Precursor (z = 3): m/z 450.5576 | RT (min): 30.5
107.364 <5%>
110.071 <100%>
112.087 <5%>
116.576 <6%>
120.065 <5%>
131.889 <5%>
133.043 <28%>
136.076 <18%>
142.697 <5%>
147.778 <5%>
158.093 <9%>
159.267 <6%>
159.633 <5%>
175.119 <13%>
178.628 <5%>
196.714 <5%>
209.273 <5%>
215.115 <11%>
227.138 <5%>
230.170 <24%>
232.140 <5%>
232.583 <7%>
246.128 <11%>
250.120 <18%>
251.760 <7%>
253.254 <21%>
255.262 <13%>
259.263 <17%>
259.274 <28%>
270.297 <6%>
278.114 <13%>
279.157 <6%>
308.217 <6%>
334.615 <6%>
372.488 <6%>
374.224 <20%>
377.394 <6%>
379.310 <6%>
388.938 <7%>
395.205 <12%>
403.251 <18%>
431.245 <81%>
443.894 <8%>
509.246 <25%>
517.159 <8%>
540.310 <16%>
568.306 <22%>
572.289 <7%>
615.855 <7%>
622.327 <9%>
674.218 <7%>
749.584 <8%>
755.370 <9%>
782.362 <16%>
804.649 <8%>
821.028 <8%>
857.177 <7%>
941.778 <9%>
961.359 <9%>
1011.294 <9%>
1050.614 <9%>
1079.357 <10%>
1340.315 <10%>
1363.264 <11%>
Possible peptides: {"[TMT6plex]-SGGHC[Carbamidomethyl]INYGR": "99%"}
PTMs: a TMT 6/10/11-plex tag on the N-terminus and carbamidomethylation on C5; Calculated monoisotopic mass: 1348.6509 Da; Bonds covered: 8 of 9; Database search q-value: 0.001; From protein: Uncharacterized protein (MGAL_10B015669, A0A8B6G2P8); Position in protein: 43-52; Protein's organism: Mytilus galloprovincialis; Precursor neutral mass: 1348.651 Da; Residues whose order the peaks leave open: S1-G2
Annotation: 110.071 (immonium H), 112.087 (immonium R-NH3), 116.576 (y2^2+), 133.043 (immonium C(cam)), 136.076 (immonium Y), 158.093 (y1-NH3), 175.119 (y1), 215.115 (y2-NH3), 230.170 (intact tag), 232.140 (y2), 250.120 (internal NY-CO), 278.114 (internal NY), 374.224 (b2), 395.205 (y3), 403.251 (a3), 431.245 (b3), 509.246 (y4), 540.310 (a4), 568.306 (b4), 622.327 (y5), 782.362 (y6)

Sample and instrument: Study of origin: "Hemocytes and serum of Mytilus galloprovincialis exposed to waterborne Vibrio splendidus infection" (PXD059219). In terms of species, the sample is from Mytilus galloprovincialis. Mediterranean mussels were challenged with waterborne Vibrio splendidus for 24 hours and hemolymph proteomes were compared with unchallenged controls. Hemocytes and serum were analysed separately, each as a TMT 10-plex of 5 control and 5 infected pools, fractionated into 8 high-pH fractions. Experimental condition: run type: fraction series; material: hemocytes; tmt mix: 5 control and 5 Vibrio splendidus infected pools; fraction: high pH fraction 3. The enzyme used for digestion was trypsin. Instrument of acquisition: LTQ Orbitrap Elite.